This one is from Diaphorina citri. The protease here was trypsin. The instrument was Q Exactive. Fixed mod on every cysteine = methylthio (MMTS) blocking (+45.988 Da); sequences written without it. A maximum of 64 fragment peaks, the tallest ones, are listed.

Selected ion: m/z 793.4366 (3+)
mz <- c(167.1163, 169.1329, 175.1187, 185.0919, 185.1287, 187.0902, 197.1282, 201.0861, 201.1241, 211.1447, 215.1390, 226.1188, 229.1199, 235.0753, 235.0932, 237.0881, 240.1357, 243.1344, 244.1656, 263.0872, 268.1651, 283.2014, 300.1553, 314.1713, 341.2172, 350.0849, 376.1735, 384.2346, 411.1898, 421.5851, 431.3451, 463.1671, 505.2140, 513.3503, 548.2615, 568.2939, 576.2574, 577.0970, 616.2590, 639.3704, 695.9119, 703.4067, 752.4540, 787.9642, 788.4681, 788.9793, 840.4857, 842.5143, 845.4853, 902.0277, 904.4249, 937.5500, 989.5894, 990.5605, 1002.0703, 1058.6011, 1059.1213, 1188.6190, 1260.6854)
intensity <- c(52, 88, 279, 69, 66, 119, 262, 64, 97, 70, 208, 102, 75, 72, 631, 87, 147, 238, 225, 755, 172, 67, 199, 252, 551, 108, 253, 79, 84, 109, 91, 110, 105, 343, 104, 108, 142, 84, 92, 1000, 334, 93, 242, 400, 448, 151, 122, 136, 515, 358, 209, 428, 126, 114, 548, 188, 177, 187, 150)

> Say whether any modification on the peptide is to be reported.
No, none to report.

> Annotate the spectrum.
- y1, 175.12
- y4, 513.35
- y7, 840.49
- y11++, 639.37
- y12++, 695.91
- y13++, 752.45
- y14++, 787.96
- y15++, 845.49
- y16++, 902.03
- y17++, 937.55
- y18++, 1002.07
- y19++, 1058.60
- b2, 263.09
- b3, 376.17
- b4, 505.21
- b5, 576.26
- a2, 235.09
- internal-PS, 185.09
- internal-AL, 185.13
- internal-EA, 201.09
- internal-LD-CO, 201.12
- internal-LP, 211.14
- internal-IE-CO, 215.14
- internal-LD, 229.12
- internal-IE, 243.13
- internal-ALD, 300.16
- internal-IEA, 314.17
- y14++ iso1, 788.47

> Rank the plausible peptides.
CLIEALDAILPPSRPTEKPLR
Estimated probability: 99%
Other contenders: none

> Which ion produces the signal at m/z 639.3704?
The peak at m/z 639.3704 comes from y11++, that is, the last 11 residues (PPSRPTEKPLR), charge 2+.

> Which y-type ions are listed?
y1, y4, y7, y11, y12, y13, y14, y15, y16, y17, y18 and y19.